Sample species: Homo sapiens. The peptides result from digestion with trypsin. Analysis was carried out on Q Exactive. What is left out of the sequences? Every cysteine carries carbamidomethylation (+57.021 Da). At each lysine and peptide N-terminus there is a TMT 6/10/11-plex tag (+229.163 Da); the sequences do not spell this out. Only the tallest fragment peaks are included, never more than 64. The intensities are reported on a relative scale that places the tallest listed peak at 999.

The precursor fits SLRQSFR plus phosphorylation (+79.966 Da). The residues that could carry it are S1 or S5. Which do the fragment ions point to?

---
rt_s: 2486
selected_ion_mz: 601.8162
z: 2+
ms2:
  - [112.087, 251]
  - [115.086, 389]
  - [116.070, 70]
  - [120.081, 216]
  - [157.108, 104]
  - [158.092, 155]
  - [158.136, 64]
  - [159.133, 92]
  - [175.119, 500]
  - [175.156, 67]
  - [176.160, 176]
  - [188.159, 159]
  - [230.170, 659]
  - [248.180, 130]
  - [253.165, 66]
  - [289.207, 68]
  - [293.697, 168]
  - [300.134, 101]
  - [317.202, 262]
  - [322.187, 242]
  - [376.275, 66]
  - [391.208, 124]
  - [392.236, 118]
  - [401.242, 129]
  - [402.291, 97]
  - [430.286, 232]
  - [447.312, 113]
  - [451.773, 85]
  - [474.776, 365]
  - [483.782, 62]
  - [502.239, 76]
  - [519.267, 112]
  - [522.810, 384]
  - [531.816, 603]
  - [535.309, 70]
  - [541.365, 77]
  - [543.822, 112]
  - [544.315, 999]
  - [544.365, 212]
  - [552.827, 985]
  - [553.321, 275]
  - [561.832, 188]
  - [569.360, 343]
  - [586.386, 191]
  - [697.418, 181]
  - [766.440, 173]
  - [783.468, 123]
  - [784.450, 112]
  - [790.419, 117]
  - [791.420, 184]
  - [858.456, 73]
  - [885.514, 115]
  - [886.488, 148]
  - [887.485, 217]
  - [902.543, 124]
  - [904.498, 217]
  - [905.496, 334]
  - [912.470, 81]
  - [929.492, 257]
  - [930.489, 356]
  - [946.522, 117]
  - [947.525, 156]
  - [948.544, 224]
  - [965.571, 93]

The modification resides on S5; written in full, SLRQS[Phospho]FR. The site that agrees with b1 at 317.202, b2 at 430.286 and b3 at 586.386 is S5 and not S1.

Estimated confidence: confident
Explained peaks: p-H3PO4++ at 552.83; whole tag at 230.17; y1 at 175.12; b3-NH3 at 569.36; b1 at 317.20; Imm-R-NH3 at 112.09; y2 at 322.19; b2 at 430.29; Imm-F at 120.08; b3 at 586.39; b4-NH3 at 697.42; y1-NH3 at 158.09; y3-H3PO4 at 391.21; b5-H3PO4 at 783.47; b5-H3PO4++ at 392.24; y4-H3PO4 at 519.27; y1-H2O at 157.11; a2 at 402.29; a1 at 289.21